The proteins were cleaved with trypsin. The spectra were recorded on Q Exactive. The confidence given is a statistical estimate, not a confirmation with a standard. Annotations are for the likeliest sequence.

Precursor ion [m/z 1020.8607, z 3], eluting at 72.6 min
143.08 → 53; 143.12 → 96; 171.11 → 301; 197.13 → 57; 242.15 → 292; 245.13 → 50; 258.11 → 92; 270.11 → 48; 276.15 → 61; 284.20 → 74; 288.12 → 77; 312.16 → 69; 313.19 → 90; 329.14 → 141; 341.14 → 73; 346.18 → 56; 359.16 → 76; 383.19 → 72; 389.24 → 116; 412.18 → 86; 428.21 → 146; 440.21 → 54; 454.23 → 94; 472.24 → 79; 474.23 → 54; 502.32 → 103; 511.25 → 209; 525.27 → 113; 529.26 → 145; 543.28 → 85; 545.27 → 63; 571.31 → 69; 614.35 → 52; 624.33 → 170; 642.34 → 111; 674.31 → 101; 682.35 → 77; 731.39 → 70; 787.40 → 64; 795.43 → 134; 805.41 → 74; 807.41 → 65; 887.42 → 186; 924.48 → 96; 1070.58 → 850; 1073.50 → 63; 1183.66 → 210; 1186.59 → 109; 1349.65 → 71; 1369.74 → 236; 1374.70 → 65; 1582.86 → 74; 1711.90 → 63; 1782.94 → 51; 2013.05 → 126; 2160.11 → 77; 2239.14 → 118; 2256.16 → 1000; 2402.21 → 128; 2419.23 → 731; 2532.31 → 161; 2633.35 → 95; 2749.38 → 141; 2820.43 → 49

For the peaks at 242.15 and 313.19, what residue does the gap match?
Measured gap 71.04 versus residue mass 71.04: a match to alanine (A).

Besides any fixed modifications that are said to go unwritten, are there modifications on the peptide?
The answer is no.

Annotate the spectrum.
143.08: int AA, 143.12: a2, 171.11: b2, 242.15: b3, 245.13: int PF, 258.11: int AAD, 270.11: int ADT-H2O, 276.15: y2, 288.12: int ADT, 313.19: b4, 329.14: int QAE, 346.18: int PFT, 359.16: int AADT, 389.24: y3, 428.21: b5, 474.23: int PFTQ, 502.32: y4, 511.25: b6-H2O, 529.26: b6, 545.27: int PFTQA, 614.35: a7, 624.33: b7-H2O, 642.34: b7, 674.31: int PFTQAE, 682.35: int PNKNDI, 731.39: y6, 787.40: b8-H2O, 805.41: b8, 1070.58: y9, 1183.66: y10, 1369.74: y11, 1374.70: y23++, 1582.86: y13, 1711.90: y14, 1782.94: y15, 2239.14: y19-NH3, 2256.16: y19, 2402.21: y20-NH3, 2419.23: y20, 2532.31: y21, 2633.35: y22

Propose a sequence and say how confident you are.
VAAADTIYPFTQAENVWLPNKNDIIEK [high, 99%]

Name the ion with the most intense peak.
That's y19 at m/z 2256.16, in other words the last 19 residues (PFTQAENVWLPNKNDIIEK), charge 1+.

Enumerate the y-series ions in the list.
y2, y3, y4, y6, y9, y10, y11, y13, y14, y15, y19, y20, y21, y22 and y23.

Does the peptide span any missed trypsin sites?
The peptide has 1, after K21.